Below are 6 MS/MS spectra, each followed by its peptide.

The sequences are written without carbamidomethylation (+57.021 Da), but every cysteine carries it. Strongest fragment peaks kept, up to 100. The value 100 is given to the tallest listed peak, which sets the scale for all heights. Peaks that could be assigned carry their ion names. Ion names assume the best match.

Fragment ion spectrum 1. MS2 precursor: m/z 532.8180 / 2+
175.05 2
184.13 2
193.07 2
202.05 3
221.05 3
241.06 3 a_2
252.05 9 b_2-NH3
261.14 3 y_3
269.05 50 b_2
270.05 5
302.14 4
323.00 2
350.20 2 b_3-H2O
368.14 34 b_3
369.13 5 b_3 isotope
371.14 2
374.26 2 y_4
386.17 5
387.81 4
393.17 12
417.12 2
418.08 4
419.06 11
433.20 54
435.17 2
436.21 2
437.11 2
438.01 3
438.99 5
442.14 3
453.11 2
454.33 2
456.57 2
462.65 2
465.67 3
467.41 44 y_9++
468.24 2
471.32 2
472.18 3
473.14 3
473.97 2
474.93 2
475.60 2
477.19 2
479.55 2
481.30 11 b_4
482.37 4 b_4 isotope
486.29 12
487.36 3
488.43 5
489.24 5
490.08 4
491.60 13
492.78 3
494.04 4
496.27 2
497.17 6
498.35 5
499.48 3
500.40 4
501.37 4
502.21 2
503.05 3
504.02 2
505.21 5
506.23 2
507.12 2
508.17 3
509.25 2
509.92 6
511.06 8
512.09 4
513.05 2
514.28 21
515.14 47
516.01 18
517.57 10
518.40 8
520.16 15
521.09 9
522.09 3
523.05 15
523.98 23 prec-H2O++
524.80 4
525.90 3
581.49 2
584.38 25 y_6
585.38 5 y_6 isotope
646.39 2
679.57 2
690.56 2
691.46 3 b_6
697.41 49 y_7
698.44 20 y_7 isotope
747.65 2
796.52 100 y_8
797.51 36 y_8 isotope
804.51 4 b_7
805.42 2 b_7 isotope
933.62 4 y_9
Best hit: MHVLPLIGGK
Confidence: confident, 99%

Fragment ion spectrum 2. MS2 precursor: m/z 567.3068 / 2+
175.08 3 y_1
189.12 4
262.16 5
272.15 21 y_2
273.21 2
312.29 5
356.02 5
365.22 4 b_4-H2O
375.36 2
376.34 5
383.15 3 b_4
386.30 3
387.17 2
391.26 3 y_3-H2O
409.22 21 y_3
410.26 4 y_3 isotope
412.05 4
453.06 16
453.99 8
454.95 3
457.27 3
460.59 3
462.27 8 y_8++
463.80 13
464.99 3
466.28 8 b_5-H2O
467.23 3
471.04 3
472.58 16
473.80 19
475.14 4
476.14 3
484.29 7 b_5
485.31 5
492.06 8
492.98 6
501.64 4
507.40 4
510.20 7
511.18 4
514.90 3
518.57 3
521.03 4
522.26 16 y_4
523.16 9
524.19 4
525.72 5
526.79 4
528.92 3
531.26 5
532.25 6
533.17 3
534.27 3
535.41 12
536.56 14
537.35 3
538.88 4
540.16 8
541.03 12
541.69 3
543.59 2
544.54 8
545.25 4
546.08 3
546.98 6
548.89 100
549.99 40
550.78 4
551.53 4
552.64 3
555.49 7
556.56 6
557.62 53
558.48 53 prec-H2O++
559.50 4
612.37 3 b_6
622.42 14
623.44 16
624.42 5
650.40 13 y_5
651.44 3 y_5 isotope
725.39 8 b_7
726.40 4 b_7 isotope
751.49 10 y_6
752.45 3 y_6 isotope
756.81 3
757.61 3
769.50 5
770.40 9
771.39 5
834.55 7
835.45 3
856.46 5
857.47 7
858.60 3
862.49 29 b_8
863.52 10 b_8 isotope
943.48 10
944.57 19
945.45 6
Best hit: [-17.0265]-QVTATQLHPR
Confidence: confident, 99%

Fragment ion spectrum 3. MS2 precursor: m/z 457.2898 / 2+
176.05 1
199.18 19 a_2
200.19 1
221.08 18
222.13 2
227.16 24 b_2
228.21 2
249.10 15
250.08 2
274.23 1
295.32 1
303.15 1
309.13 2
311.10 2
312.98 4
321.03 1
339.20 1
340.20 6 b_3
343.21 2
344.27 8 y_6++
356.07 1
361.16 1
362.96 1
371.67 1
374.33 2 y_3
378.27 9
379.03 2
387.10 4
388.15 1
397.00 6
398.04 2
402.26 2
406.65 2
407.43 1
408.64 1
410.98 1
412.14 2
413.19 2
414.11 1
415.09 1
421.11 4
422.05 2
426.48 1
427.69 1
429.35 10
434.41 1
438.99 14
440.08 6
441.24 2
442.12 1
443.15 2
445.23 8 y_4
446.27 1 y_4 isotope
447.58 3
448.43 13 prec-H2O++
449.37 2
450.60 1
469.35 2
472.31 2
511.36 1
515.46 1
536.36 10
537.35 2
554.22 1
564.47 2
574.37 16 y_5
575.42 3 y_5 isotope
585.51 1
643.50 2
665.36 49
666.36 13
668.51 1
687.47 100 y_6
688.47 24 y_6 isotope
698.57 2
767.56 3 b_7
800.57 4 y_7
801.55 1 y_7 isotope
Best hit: LLLEAQVK
Confidence: confident, 99%

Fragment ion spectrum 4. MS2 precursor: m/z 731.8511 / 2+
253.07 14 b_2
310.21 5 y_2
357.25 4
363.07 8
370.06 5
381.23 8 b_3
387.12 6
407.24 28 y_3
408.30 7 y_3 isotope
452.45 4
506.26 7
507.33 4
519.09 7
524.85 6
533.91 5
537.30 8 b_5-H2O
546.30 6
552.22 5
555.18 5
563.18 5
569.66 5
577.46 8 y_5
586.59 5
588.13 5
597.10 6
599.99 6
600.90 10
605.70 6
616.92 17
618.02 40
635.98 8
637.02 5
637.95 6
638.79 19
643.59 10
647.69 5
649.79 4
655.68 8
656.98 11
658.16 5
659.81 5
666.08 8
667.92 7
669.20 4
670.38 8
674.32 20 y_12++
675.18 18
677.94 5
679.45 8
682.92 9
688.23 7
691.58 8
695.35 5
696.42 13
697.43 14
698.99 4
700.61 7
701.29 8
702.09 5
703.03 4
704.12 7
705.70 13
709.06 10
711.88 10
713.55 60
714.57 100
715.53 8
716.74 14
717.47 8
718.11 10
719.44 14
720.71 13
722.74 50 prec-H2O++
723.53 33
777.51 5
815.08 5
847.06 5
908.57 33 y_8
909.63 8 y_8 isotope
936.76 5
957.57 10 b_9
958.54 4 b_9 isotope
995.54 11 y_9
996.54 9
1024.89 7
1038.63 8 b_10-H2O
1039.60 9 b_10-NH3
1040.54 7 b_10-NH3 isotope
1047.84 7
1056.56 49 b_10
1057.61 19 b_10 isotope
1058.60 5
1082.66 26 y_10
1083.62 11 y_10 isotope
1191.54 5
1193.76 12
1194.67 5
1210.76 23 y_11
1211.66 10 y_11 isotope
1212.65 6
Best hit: DHQSSPYAAVPYK
Confidence: confident, 99%

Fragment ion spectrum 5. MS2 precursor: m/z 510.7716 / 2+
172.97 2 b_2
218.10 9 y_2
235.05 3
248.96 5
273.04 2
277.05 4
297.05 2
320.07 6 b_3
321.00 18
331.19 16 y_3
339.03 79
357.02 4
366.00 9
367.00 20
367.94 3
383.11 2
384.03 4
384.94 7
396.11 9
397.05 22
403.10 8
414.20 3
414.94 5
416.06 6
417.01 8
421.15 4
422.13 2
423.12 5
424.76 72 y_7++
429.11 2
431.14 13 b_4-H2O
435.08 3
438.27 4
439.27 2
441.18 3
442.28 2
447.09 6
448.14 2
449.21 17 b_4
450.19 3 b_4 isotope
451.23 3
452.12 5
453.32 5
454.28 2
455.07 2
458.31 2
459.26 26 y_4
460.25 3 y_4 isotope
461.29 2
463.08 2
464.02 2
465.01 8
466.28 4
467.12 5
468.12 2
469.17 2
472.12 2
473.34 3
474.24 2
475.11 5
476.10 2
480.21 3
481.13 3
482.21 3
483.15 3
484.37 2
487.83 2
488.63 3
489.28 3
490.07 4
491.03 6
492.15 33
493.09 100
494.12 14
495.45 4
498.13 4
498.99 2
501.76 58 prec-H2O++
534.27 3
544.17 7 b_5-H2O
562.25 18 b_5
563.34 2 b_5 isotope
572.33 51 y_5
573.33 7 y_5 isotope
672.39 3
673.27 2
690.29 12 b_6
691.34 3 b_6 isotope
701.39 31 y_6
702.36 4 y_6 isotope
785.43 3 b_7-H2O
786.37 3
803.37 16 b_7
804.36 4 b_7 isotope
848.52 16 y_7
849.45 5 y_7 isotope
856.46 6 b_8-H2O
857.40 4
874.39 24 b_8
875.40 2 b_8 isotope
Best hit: GDFELQIAK
Confidence: confident, 99%

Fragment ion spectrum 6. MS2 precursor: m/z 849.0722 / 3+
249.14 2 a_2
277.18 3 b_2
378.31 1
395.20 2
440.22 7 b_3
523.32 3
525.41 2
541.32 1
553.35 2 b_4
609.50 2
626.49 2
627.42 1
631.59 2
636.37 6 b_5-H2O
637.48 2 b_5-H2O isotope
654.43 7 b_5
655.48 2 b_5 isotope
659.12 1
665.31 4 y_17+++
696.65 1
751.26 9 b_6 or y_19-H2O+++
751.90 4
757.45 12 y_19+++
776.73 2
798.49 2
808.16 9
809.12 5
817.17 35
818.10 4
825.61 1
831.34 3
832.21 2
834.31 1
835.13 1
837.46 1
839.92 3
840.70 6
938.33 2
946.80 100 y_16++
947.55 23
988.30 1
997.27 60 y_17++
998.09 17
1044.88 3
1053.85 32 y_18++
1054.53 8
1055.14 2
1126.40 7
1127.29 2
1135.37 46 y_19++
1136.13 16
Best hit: YLYLTPQDYTQISSQNSVHCK
Confidence: probable, 90%

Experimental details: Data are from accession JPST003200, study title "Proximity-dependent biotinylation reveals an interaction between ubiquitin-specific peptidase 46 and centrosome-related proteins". Origin (species): Mus musculus. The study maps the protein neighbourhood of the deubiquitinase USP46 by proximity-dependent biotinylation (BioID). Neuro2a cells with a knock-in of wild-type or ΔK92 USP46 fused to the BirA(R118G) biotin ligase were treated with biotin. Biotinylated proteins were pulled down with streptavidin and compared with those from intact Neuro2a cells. Streptavidin pull-down of biotinylated proteins, SDS-PAGE cut into 15 slices per lane, in-gel trypsin digestion; nanoLC C18 with LTQ-Orbitrap Velos Pro, top-12 data-dependent ion-trap CID, Mascot search. Proteolysis was carried out with trypsin. The fragment scans are low resolution (about ±0.5 m/z).